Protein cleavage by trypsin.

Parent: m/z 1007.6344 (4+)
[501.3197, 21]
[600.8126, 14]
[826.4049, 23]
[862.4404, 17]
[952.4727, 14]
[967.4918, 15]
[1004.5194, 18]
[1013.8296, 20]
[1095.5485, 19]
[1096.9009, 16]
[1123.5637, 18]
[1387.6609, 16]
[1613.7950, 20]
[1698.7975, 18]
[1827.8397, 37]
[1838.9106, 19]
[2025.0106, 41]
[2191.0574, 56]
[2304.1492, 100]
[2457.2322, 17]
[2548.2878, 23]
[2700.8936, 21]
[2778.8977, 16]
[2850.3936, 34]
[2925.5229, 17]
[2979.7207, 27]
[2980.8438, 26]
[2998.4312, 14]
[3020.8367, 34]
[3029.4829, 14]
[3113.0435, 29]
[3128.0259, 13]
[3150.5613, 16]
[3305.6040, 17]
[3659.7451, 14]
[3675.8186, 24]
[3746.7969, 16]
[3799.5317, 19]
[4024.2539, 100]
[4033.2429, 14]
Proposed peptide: not identified
Observed mass: 4026.508 Da